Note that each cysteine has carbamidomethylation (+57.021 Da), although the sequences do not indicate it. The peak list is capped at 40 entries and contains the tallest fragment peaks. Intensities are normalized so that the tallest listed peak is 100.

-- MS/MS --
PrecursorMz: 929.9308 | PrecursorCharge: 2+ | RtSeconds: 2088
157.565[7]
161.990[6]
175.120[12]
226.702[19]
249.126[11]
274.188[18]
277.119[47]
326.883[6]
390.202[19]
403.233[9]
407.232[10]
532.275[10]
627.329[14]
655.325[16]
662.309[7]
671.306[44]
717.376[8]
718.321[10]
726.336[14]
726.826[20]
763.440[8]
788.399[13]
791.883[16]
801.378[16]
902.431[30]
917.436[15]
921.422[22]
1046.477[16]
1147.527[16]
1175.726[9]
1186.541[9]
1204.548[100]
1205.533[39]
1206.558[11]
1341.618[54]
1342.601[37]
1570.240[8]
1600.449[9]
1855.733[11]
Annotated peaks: 175.120: y1 | 274.188: y2 | 403.233: y3 | 532.275: y4 | 788.399: y6 | 917.436: y7 | 1046.477: y8 | 1147.527: y9 | 1204.548: y10 | 1341.618: y11 | 671.306: y11 2+ | 791.883: y13 2+ | 277.119: b2 | 390.202: b3 | 655.325: b5 | 1186.541: y10-H2O | 662.309: y11-H2O 2+ | 726.336: y12-H2O 2+ | 726.826: y12-NH3 2+ | 249.126: a2 | 627.329: a5 | 921.422: precursor-NH3 2+
Best candidate: FELQHGTEEQQEEVR
How sure: 0.99
Mods: none; Formula: C78H119N23O30; Calculated monoisotopic mass: 1857.8493 Da; Precursor error: -1.2 ppm; Matched intensity: 68%; Bonds covered: 12 of 14; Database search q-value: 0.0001; Protein: Pre-mRNA-processing factor 6 (PRPF6, O94906); Location: 884-898; Taxon: Homo sapiens; Precursor neutral mass: 1857.847 Da; Order not fixed by the main ion series: F1-E2

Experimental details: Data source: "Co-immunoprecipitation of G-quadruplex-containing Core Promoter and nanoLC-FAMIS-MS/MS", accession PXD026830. This sample is of Homo sapiens origin. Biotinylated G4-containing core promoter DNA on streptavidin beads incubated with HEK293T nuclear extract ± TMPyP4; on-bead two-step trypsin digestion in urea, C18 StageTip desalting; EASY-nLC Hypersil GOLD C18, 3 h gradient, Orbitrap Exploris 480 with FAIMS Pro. Experimental condition: strain: HEK293T; material: nuclear extract; extract: pull-down with biotinylated G4-containing core promoter DNA; treatment: vehicle (DMSO). Proteins were proteolysed with trypsin. Acquisition details: instrument Orbitrap Exploris 480, fragmentation HCD.